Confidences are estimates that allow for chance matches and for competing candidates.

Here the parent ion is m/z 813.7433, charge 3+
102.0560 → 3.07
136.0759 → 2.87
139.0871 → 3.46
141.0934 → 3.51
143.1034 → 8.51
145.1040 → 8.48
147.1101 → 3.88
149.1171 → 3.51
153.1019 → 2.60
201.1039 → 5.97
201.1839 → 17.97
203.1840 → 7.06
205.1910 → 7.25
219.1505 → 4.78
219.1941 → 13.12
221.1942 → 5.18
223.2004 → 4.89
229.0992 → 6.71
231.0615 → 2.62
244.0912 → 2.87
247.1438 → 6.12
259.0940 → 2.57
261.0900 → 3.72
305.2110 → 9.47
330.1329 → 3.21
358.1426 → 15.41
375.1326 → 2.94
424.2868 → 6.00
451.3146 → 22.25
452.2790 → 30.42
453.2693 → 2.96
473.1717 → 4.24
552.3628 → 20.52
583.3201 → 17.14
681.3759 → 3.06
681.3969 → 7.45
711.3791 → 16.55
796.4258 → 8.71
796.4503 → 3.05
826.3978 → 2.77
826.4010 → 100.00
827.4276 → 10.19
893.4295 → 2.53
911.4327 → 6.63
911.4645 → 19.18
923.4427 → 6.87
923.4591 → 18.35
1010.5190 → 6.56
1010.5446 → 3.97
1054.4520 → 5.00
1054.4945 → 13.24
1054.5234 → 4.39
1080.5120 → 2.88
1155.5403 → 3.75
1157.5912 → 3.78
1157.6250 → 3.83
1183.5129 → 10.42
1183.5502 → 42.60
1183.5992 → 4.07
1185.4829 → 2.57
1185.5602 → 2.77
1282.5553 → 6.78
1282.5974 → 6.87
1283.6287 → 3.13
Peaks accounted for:
102.0560	E immonium
201.1039	PM-CO internal
229.0992	PM internal
231.0615	DD internal
244.0912	QD internal
247.1438	VF internal
261.0900	ME internal
305.2110	tag ion
358.1426	PME internal
375.1326	MQD internal
424.2868	a1
451.3146	y1
452.2790	b1
552.3628	y2
583.3201	b2
681.3969	y3
711.3791	b3
796.4258	y4
826.4010	b4
893.4295	y5-H2O
911.4645	y5
923.4591	b5
1010.5190	y6
1054.4945	b6
1155.5403	a7
1157.5912	y7
1183.5502	b7
1282.5974	b8
Interpretation: [iTRAQ8plex]-FMQDPMEVFVDDETK[iTRAQ8plex] [90%]
Monoisotopic mass: 2438.1959 Da
Cleavages seen: 14 of 14
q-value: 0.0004
Organism: Felis catus
Neutral mass: 2438.208 Da
Order taken from the database: none

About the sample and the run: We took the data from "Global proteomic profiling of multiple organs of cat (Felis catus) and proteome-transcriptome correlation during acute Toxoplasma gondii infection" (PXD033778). Species sampled: Felis catus. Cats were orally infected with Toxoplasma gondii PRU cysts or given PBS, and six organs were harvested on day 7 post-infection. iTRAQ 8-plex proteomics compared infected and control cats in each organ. Sample conditions: time: 7 days post-infection. The sample was digested using trypsin. Data acquired on TripleTOF 5600.